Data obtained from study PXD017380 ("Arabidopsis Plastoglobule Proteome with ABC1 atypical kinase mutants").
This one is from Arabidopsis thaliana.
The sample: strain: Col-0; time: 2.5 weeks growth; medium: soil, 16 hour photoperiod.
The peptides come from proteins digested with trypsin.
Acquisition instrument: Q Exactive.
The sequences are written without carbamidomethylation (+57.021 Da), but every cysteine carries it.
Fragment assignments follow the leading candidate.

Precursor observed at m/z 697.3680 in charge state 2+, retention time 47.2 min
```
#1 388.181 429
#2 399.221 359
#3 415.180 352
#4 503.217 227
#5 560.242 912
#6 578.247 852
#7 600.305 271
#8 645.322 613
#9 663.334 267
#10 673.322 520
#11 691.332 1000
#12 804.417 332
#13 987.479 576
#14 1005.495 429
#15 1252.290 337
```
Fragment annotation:
mz,ion
578.247,b5
691.332,b6
804.417,b7
1005.495,b9
388.181,b3-18
503.217,b4-18
560.242,b5-18
673.322,b6-18
987.479,b9-18
663.334,a6
399.221,internal-IDGL
ID: EYIDGLLNSISVA 90%
Modified residues: none | Elemental formula: C62H100N14O22 | Theoretical neutral mass: 1392.7137 Da | Precursor mass error: +5.6 ppm | Matched intensity: 79% | Bond coverage: 4 of 12 | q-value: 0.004 | Observed mass: 1392.721 Da